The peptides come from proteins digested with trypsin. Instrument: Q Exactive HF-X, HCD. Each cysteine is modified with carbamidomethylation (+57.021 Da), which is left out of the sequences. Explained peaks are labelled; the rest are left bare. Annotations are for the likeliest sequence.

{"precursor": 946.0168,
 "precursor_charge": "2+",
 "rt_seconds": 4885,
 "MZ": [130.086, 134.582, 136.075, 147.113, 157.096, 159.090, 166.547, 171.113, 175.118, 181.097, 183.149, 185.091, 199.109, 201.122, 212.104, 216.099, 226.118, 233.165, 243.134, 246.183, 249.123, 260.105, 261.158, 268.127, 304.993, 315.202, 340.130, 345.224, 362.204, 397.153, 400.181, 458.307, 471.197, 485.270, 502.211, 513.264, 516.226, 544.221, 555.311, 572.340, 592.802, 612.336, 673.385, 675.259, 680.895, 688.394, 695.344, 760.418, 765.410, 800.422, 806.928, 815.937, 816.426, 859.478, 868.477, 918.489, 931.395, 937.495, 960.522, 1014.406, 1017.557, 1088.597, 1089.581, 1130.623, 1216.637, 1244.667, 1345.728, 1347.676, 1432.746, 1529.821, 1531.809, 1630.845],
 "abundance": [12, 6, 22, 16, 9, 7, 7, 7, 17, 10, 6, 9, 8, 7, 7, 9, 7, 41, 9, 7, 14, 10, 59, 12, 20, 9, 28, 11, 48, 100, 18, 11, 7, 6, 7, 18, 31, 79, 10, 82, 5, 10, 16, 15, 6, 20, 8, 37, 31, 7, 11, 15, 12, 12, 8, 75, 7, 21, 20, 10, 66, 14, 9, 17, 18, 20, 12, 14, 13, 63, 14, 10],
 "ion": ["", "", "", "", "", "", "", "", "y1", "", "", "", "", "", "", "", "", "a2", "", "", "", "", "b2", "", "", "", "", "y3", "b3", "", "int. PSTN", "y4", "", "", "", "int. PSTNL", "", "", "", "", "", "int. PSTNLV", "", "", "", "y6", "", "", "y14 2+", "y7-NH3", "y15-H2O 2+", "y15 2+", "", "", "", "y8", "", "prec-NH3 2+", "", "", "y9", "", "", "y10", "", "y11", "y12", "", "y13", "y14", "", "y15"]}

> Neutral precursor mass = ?
(m/z − 1.00728) × 2 = 1890.019 Da.

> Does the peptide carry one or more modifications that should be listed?
Nope.

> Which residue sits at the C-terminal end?
The residue is arginine (R).

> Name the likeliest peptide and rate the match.
IFTPSTNLVTETEIGLR - 0.99

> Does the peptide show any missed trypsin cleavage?
None were missed.

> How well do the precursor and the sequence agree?
We calculate m/z 946.0122, so the error is +4.9 ppm.

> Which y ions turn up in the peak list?
y1, y3, y4, y6, y8, y9, y10, y11, y12, y13, y14 and y15.